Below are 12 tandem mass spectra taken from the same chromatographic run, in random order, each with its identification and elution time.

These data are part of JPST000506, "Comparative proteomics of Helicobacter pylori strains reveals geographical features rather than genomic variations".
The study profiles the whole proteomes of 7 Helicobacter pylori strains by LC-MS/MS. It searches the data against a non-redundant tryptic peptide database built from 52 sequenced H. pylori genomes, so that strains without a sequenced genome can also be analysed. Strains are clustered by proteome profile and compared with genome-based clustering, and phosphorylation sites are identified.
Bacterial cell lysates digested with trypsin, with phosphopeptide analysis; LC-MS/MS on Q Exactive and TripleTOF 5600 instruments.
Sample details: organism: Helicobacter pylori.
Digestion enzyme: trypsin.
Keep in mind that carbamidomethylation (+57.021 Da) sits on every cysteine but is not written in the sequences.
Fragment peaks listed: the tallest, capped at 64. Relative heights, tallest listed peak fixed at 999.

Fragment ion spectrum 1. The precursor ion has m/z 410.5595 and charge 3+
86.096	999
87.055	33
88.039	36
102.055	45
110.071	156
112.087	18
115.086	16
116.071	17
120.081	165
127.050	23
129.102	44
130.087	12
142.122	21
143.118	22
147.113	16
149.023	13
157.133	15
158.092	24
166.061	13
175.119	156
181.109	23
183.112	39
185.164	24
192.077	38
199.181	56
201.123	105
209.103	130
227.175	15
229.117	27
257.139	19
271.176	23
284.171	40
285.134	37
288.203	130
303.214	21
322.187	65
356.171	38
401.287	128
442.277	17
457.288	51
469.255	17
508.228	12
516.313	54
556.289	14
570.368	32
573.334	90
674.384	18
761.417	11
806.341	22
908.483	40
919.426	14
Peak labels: y1 +R = 175.119; y2 +L = 288.203; y3 +L = 401.287; y4 +D = 516.313; y5 +G = 573.334; y6 +T = 674.384; y7 +S = 761.417; y8 +F = 908.483; b3 +IAH = 322.187; b4 +F = 469.255; b5 +S = 556.289; y1-NH3 = 158.092; y2-NH3 = 271.176; a2 = 157.133; int AH-CO = 181.109; int LL-CO = 199.181; int DL-CO = 201.123; int AH = 209.103; int LL = 227.175; int DL = 229.117; int HF-CO = 257.139; int HF = 285.134; int AHF = 356.171; immonium L/I = 86.096; immonium D = 88.039; immonium H = 110.071; immonium R-NH3 = 112.087; immonium F = 120.081
Leading candidate: IAHFSTGDLLR - 0.99
tR = 33.8 min

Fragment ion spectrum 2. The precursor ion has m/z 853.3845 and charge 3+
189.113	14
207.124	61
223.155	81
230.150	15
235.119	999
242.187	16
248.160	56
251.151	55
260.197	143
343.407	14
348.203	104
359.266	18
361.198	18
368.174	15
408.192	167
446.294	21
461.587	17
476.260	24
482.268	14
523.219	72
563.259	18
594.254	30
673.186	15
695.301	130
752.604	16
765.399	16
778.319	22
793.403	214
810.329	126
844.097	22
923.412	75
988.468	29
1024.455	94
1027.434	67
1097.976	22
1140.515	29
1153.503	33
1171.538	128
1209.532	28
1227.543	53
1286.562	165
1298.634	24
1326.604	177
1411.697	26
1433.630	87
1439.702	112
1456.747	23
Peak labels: y2 +TK = 248.160; y3 +C = 408.192; y4 +D = 523.219; y5 +A = 594.254; y6 +T = 695.301; y7 +D = 810.329; y8 +L = 923.412; y9 +T = 1024.455; y10 +F = 1171.538; y11 +D = 1286.562; y12 +F = 1433.630; b2 +PH = 235.119; b3 +I = 348.203; b4 +Q = 476.260; b9 = 988.468; b10^2 +H = 563.259; y2-H2O = 230.150; y10-H2O = 1153.503; a2 = 207.124; int HI-CO = 223.155; int HI = 251.151
Leading candidate: PHIQSSHSNHFDFTLDTADCTK - 0.99
tR = 11.6 min

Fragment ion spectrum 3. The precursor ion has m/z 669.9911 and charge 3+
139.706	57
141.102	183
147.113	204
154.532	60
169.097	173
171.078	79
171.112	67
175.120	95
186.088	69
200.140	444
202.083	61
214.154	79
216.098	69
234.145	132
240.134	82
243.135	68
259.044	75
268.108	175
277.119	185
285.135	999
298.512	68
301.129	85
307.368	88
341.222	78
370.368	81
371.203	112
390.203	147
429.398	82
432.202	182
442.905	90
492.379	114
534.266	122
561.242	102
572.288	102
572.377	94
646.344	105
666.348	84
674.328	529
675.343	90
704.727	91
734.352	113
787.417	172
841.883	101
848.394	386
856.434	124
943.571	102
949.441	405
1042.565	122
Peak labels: y1 +K = 147.113; y2 +S = 234.145; y3 +H = 371.203; y4 +Y = 534.266; y6 +EA = 734.352; y7 +N = 848.394; y8 +T = 949.441; b2 +FH = 285.135; b3 +F = 432.202; b4 +E = 561.242; b5 +I = 674.328; b6 +I = 787.417; b7-H2O = 856.434; int NA = 186.088; int SN = 202.083; int TN = 216.098; int EI = 243.135; int FE = 277.119; int YH = 301.129; int FEI = 390.203
Leading candidate: FHFEIISNATNEAYHSK - 0.99
tR = 69.9 min

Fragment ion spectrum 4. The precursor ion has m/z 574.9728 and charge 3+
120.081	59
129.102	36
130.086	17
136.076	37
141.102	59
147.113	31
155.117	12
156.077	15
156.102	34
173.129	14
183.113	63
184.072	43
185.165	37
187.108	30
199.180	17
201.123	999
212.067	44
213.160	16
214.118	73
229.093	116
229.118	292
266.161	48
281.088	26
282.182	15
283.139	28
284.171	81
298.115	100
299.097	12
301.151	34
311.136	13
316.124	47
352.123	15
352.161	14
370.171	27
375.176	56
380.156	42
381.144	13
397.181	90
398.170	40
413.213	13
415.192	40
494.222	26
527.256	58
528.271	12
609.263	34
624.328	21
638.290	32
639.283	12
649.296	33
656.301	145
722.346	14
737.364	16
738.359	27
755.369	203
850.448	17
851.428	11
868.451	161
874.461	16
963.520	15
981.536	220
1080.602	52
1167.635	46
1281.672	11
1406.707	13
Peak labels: y1 +K = 147.113; y2 +H = 284.171; y3 +E = 413.213; y4 +N = 527.256; y5 +E = 656.301; y6 +V = 755.369; y7 +L = 868.451; y8 +L = 981.536; y9 +V = 1080.602; y10 +S = 1167.635; y11 +N = 1281.672; b2 +DL = 229.118; y1-H2O = 129.102; y1-NH3 = 130.086; y2-H2O = 266.161; y5-H2O = 638.290; y7-H2O = 850.448; y7-NH3 = 851.428; y8-H2O = 963.520; a2 = 201.123; int LV-CO = 185.165; int SV = 187.108; int LV = 213.160; int VN = 214.118; int NN = 229.093; int NSV-H2O = 283.139; int NNS-H2O = 298.115; int NSV = 301.151; int NNS = 316.124; int VNNS = 415.192
Leading candidate: DLVNNSVLLVENEHK - 0.99
tR = 87.6 min

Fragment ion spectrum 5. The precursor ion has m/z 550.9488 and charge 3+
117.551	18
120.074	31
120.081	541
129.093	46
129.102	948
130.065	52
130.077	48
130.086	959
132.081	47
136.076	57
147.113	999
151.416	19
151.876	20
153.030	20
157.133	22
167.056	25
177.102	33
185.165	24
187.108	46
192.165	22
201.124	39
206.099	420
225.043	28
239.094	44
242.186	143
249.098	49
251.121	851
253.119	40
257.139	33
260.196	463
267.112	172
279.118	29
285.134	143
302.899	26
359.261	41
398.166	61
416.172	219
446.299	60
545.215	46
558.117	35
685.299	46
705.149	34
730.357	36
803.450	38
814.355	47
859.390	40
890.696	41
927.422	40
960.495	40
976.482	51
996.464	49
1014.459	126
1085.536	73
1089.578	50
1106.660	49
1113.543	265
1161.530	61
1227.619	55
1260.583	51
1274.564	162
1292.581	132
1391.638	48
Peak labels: y1 +K = 147.113; y2 +L = 260.196; y3 +V = 359.261; y4 +S = 446.299; y7 +DEI = 803.450; b2 +MF = 279.118; b3 +H = 416.172; b4 +E = 545.215; b10 = 1292.581; b11 +V = 1391.638; y1-H2O = 129.102; y1-NH3 = 130.086; y2-H2O = 242.186; y9-NH3 = 1089.578; b3-H2O = 398.166; b10-H2O = 1274.564; a2 = 251.121; int SV = 187.108; int IS = 201.124; int FH-CO = 257.139; int FH = 285.134; immonium F = 120.081
Leading candidate: MFHEFRDEISVLK - 0.99
tR = 68.7 min

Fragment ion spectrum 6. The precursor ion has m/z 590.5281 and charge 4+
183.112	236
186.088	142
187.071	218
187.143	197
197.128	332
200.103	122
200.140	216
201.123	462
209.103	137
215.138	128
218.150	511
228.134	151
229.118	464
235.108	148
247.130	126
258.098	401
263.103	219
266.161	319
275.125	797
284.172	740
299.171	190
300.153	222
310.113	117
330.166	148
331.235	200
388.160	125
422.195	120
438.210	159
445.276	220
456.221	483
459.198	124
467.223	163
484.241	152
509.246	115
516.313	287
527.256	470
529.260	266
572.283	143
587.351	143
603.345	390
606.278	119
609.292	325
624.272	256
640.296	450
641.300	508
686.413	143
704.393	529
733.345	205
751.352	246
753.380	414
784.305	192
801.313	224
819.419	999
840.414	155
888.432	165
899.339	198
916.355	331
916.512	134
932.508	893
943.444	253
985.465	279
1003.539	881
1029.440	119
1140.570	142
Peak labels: y2 +HK = 284.172; y3^2 +D = 200.103; y4 +G = 456.221; y5 +A = 527.256; y6 +N = 641.300; y8 +DC = 916.355; y9 +L = 1029.440; b2 +HH = 275.125; b3 +F = 422.195; b6 +DTI = 751.352; b10^2 = 609.292; y2-H2O = 266.161; y4-H2O = 438.210; y5-H2O = 509.246; y6-NH3 = 624.272; y7-NH3 = 784.305; y8-NH3 = 899.339; b6-H2O = 733.345; b16-H2O^2 = 943.444; a2 = 247.130; int GDH = 310.113; int DTI = 330.166; int DTIH = 467.223
Leading candidate: HHFDTIHTLDILDCNAGDHK - 0.99
tR = 51.9 min

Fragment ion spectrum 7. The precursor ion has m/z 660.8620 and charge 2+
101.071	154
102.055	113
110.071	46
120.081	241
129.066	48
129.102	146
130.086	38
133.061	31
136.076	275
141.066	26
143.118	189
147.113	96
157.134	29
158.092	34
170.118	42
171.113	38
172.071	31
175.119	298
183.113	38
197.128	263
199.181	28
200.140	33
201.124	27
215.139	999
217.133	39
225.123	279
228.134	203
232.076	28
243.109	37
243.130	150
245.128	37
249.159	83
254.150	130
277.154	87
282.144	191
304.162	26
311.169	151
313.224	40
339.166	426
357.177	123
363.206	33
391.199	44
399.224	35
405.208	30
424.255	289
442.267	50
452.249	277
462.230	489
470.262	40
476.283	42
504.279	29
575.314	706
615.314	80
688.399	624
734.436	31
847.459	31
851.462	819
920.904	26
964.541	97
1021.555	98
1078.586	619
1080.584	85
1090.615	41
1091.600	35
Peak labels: y1 +R = 175.119; y2 +E = 304.162; y3 +T = 405.208; y4 +G = 462.230; y5 +I = 575.314; y6 +I = 688.399; y7 +Y = 851.462; y8 +L = 964.541; y9 +G = 1021.555; y10 +G = 1078.586; b2 +EL = 243.130; b4 +GG = 357.177; b5 +L = 470.262; y1-NH3 = 158.092; b2-H2O = 225.123; b3-H2O = 282.144; b4-H2O = 339.166; b5-H2O = 452.249; b6-H2O = 615.314; a1 = 102.055; a2 = 215.139; a5 = 442.267; int LG-CO = 143.118; int LG = 171.113; int LGG = 228.134; int LY-CO = 249.159; int LY = 277.154; int GGLY = 391.199; immonium Y = 136.076
Leading candidate: ELGGLYIIGTER - 0.99
tR = 109.8 min

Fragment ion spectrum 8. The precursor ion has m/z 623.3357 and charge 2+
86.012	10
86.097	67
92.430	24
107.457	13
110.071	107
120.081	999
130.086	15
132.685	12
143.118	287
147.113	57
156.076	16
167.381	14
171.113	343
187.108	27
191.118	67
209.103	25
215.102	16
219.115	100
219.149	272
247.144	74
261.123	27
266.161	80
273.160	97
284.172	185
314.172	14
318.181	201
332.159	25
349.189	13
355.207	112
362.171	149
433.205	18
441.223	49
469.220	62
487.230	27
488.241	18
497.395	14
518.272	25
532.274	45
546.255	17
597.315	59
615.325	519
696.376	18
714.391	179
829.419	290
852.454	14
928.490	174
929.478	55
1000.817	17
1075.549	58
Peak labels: y1 +K = 147.113; y2 +H = 284.172; y3 +A = 355.207; y4 +Y = 518.272; y5 +P = 615.325; y6 +V = 714.391; y7 +D = 829.419; y8 +V = 928.490; y9 +F = 1075.549; b2 +VA = 171.113; b3 +F = 318.181; b5 +VD = 532.274; y1-NH3 = 130.086; y2-H2O = 266.161; y6-NH3^2 = 349.189; a2 = 143.118; int VD-CO = 187.108; int AF-CO = 191.118; int AH = 209.103; int VD = 215.102; int AF = 219.115; int FV-CO = 219.149; int FV = 247.144; int PY = 261.123; int VDV = 314.172; int PYA = 332.159; int FVD = 362.171; int AFVD = 433.205; int PYAH = 469.220; immonium H = 110.071; immonium F = 120.081
Leading candidate: VAFVDVPYAHK - 0.99
tR = 23.8 min

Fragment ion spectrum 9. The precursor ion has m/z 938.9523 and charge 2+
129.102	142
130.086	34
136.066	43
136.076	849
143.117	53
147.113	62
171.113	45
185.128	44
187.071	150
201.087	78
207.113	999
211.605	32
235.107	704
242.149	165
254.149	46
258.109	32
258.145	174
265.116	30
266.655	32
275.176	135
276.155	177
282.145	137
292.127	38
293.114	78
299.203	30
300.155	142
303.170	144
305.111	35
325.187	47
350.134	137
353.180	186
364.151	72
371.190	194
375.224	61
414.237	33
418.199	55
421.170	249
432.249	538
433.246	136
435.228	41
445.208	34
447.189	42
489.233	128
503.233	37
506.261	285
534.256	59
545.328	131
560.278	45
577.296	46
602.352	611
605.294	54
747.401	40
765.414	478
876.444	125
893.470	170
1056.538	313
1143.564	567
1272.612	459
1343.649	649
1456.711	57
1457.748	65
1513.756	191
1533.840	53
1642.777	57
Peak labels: y1 +K = 147.113; y2 +E = 276.155; y3 +V = 375.224; y4 +G = 432.249; y5 +L = 545.328; y6 +G = 602.352; y7 +Y = 765.414; y8 +Q = 893.470; y9 +Y = 1056.538; y10 +S = 1143.564; y11 +E = 1272.612; y12 +A = 1343.649; y13 +L = 1456.711; y14 +G = 1513.756; y15 +E = 1642.777; b2 +AY = 235.107; b3 +E = 364.151; b4 +G = 421.170; b5 +L = 534.256; b6 +A = 605.294; y1-H2O = 129.102; y1-NH3 = 130.086; y2-H2O = 258.145; y4-H2O = 414.237; y7-H2O = 747.401; y8-NH3 = 876.444; a2 = 207.113; a5 = 506.261; a6 = 577.296; int GL-CO = 143.117; int GL = 171.113; int LA = 185.128; int EG = 187.071; int AE = 201.087; int GLA = 242.149; int YE-CO = 265.116; int EGL-H2O = 282.145; int YQ = 292.127; int YE = 293.114; int EGL = 300.155; int YEG = 350.134; int EGLA = 371.190; immonium Y = 136.076
Leading candidate: AYEGLAESYQYGLGVEK - 0.99
tR = 91.5 min

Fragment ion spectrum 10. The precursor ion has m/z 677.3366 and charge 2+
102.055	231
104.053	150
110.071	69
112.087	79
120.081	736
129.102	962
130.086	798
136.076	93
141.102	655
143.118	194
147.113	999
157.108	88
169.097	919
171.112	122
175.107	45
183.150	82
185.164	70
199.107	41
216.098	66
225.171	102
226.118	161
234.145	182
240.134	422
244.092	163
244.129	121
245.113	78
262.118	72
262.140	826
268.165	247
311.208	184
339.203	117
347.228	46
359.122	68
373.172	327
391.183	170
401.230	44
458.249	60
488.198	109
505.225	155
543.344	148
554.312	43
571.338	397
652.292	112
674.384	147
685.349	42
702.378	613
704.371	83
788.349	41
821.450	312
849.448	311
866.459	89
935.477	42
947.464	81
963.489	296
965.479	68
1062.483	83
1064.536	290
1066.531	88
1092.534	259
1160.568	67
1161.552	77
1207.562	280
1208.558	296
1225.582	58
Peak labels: y1 +K = 147.113; y2 +D = 262.140; y3 +E = 391.183; y4 +N = 505.225; y5 +F = 652.292; b3 +RIM = 401.230; b4 +G = 458.249; b5 +L = 571.338; b6 +M = 702.378; b7 +F = 849.448; b8 +N = 963.489; b9 +E = 1092.534; b10 +D = 1207.562; y1-H2O = 129.102; y1-NH3 = 130.086; y2-H2O = 244.129; y2-NH3 = 245.113; y3-H2O = 373.172; y4-NH3 = 488.198; b5-NH3 = 554.312; b6-NH3 = 685.349; a5 = 543.344; a6 = 674.384; a7 = 821.450; a9 = 1064.536; int GL-CO = 143.118; int GL = 171.112; int NE-CO = 216.098; int NE = 244.092; int FN = 262.118; int NED = 359.122; immonium E = 102.055; immonium M = 104.053; immonium R-NH3 = 112.087; immonium F = 120.081; b10 isotope = 1208.558
Leading candidate: RIMGLMFNEDK - 0.99
tR = 48.0 min

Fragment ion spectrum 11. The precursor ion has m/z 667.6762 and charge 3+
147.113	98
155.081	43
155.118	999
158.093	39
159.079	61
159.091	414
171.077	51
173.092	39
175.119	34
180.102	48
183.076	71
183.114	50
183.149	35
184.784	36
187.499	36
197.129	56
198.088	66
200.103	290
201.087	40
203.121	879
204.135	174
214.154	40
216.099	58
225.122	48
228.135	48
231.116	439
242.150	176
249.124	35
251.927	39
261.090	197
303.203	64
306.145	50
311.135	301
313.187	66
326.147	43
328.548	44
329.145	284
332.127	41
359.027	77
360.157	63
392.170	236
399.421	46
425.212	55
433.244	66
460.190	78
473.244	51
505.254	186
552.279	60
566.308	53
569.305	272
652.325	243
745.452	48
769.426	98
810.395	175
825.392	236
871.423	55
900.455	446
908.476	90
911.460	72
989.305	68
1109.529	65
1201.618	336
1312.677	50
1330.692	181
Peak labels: y1 +K = 147.113; y2 +G = 204.135; y3 +V = 303.203; y5 +HE = 569.305; y7 +TV = 769.426; y8 +M = 900.455; y11 +STI = 1201.618; b2 +VM = 231.116; b3 +E = 360.157; y5-NH3 = 552.279; y12-NH3 = 1312.677; a2 = 203.121; int EAQ-H2O = 311.135; int AQL = 313.187; int EAQ = 329.145; int MEA = 332.127; int MEAQ = 460.190
Leading candidate: VMEAQLQSTIMTVHEVGK - 0.99
tR = 87.7 min

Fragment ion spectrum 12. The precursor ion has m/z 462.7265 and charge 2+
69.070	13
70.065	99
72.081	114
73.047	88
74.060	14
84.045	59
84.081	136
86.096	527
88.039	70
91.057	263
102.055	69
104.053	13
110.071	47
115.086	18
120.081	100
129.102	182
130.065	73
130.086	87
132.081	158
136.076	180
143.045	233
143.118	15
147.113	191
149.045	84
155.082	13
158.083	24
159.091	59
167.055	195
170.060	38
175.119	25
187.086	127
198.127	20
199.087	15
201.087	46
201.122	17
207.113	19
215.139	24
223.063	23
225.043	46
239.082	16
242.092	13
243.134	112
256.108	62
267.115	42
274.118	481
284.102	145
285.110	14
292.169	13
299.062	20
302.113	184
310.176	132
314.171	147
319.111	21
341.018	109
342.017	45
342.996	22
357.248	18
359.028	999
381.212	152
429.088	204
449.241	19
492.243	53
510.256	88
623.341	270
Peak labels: y1 +K = 147.113; y2 +Y = 310.176; y3 +A = 381.212; y4 +E = 510.256; y5 +L = 623.341; b2 +DW = 302.113; y1-H2O = 129.102; y1-NH3 = 130.086; y4-H2O = 492.243; b2-H2O = 284.102; a1 = 88.039; a2 = 274.118; int LEA = 314.171; immonium E-H2O = 84.045; immonium K-NH3 = 84.081; immonium L/I = 86.096; immonium E = 102.055; immonium Y = 136.076; immonium W = 159.091
Leading candidate: DWLEAYK - 0.99
tR = 72.5 min